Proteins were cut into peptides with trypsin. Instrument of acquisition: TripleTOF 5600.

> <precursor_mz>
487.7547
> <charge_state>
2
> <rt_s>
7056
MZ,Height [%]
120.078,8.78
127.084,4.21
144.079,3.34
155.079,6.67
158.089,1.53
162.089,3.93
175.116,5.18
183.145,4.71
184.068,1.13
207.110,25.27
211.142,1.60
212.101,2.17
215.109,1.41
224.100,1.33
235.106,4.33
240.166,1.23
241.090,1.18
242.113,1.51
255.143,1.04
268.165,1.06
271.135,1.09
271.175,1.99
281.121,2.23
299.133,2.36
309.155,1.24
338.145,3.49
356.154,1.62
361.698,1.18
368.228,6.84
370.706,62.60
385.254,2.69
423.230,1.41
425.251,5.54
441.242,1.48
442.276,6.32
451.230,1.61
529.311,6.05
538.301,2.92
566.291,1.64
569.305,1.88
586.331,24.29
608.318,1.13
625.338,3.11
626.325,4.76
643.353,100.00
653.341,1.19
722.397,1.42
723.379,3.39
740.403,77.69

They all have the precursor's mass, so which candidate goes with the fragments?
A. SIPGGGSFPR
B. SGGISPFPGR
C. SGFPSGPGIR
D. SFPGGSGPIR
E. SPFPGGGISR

D = SFPGGSGPIR.

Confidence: 0.99
Assigned peaks:
m/z 158.089: y1-NH3
m/z 175.116: y1
m/z 207.110: a2
m/z 211.142: int PI
m/z 212.101: int PGG
m/z 224.100: int SGP-H2O
m/z 235.106: b2
m/z 242.113: int SGP
m/z 268.165: int GPI
m/z 271.175: y2-NH3
m/z 299.133: int PGGS
m/z 356.154: int PGGSG
m/z 361.698: y8-H2O^2+
m/z 368.228: y3-NH3
m/z 370.706: y8^2+
m/z 385.254: y3
m/z 425.251: y4-NH3
m/z 442.276: y4
m/z 529.311: y5
m/z 569.305: y6-NH3
m/z 586.331: y6
m/z 625.338: y7-H2O
m/z 626.325: y7-NH3
m/z 643.353: y7
m/z 722.397: y8-H2O
m/z 723.379: y8-NH3
m/z 740.403: y8